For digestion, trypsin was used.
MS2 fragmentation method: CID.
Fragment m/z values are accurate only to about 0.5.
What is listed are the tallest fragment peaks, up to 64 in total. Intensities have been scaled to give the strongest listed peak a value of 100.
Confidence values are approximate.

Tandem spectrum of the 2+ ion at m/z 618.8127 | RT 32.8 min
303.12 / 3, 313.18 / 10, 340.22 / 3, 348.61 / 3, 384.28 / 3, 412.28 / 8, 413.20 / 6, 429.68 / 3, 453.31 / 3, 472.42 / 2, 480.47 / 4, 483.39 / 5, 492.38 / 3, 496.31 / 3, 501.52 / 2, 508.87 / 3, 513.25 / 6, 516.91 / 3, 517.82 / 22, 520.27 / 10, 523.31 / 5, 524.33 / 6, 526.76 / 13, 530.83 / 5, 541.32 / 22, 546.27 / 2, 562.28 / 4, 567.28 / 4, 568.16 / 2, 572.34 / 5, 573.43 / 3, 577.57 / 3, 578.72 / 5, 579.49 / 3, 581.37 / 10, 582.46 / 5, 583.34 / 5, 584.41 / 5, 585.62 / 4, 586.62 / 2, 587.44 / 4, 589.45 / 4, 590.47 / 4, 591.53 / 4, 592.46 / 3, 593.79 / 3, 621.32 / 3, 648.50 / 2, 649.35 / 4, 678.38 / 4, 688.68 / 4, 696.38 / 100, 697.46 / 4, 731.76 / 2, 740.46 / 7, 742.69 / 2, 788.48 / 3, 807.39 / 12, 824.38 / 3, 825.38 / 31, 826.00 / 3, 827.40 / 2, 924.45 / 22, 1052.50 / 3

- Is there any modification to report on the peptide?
  Negative.

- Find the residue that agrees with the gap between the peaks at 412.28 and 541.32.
  The gap is 129.04, which matches glutamate (E), residue mass 129.04.

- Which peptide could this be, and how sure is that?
  LAQVEPGEHVTG [firm, 99%]

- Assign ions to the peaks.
  b3	313.18
a4	384.28
b4	412.28
a5	513.25
y10-H2O^2+	517.82
b5-H2O	523.31
y10^2+	526.76
b5	541.32
b11^2+ or y6-H2O	581.37
b6-NH3	621.32
y7	696.38
y7 iso1	697.46
b8-NH3 or y8-H2O	807.39
b8	824.38
y8	825.38
y9	924.45
y10	1052.50

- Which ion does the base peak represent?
  m/z 696.38, ion y7, the last 7 residues (PGEHVTG), charge 1+.

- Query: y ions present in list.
  y7, y8, y9 and y10.